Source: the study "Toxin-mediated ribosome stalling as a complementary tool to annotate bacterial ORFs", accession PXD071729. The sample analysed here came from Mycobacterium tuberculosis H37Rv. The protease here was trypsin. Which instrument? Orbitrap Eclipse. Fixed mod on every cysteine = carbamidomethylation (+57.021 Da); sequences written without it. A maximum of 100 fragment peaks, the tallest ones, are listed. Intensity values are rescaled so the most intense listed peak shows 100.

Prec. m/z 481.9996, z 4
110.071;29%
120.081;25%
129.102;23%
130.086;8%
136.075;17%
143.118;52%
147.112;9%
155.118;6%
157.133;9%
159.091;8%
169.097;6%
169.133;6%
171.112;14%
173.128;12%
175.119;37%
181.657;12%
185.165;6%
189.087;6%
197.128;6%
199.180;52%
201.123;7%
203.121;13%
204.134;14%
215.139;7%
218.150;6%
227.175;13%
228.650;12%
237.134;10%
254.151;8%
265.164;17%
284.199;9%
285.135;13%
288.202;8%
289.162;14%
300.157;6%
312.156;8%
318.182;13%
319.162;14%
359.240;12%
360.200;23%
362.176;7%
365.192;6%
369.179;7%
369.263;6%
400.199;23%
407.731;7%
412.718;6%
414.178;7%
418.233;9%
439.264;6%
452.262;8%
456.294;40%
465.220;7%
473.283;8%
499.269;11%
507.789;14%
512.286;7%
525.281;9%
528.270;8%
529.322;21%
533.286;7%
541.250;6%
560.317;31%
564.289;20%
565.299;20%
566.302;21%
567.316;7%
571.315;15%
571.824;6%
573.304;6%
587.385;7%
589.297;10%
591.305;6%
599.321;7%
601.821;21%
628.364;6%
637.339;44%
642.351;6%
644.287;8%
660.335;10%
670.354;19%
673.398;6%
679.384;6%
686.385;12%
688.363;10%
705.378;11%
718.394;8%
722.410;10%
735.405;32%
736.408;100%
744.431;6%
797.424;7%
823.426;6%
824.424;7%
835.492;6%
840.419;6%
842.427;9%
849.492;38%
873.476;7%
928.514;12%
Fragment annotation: 147.11 = y1+, 218.15 = y2+, 705.38 = y7+, 842.43 = y8+, 564.29 = y11++, 400.20 = b3+, 499.27 = b4+, 129.10 = y1-H2O+, 130.09 = y1-NH3+, 201.12 = y2-NH3+, 824.42 = y8-H2O+, 412.72 = y8-H2O++, 110.07 = imm(H), 136.08 = imm(Y)
Putative IDs:
* YVHVLADGDIHTSGELAK - 0.90
Modified residues: none
Calculated mass: 1923.9690 Da
Error: +0.1 ppm
Matched intensity: 14%
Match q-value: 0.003
From protein: Uncharacterized oxidoreductase Rv3410c (guaB3, P9WKI5)
Residues: 260-277
Organism: Mycobacterium tuberculosis
Neutral mass: 1923.969 Da
Stretches of unproven order: Y1-H3, L5-D7, G8-I10, T12-L16
Probable second peptide in the scan: ILGIFVDGK, 2+, precursor 481.29. Ions: 204.13 = y2+, 227.18 = b2+, 284.20 = b3+, 319.16 = y3+, 418.23 = y4+, 565.30 = y5+, 735.41 = y7+